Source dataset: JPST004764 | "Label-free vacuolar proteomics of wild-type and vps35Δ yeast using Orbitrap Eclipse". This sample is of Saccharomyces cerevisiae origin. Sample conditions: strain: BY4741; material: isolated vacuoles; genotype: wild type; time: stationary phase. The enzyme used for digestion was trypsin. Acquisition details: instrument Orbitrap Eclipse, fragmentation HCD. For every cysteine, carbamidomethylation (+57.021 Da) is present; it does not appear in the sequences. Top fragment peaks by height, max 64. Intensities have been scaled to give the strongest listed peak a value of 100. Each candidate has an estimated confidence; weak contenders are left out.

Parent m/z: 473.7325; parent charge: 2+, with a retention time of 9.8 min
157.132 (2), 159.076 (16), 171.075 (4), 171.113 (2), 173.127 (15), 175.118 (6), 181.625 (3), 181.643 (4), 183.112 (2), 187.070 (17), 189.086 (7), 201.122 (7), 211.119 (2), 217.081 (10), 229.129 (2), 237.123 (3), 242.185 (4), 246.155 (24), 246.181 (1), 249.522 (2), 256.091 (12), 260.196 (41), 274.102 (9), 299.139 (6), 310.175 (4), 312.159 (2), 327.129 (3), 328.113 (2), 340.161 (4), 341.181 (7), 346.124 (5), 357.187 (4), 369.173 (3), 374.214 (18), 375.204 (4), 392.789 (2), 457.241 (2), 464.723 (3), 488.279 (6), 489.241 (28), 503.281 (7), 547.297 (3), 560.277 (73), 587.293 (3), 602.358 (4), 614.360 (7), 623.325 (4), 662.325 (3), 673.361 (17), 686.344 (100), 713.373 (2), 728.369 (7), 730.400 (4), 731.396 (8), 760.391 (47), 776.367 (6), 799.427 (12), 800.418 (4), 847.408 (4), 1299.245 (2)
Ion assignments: a2 = 159.076, SL-CO internal = 173.127, y1 = 175.118, SL-H2O internal = 183.112, b2 = 187.070, ES-CO internal = 189.086, SL internal = 201.122, ES internal = 217.081, y2-NH3 = 229.129, y2 = 246.155, b3-H2O = 256.091, b3 = 274.102, y3-NH3 = 357.187, b4-H2O = 369.173, y3 = 374.214, parent-H2O^2 = 464.723, y4 = 489.241, y5 = 560.277, y6 = 673.361, y7 = 760.391
Match: GESLADQAR [very strong]
Modifications: none | Formula: C37H63N13O16 | Backbone bonds with an ion: 7 of 8 | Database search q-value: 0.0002 | From protein: 12 kDa heat shock protein (HSP12, P22943) | Protein positions: 71-79 | Specificity: one end was not made by the enzyme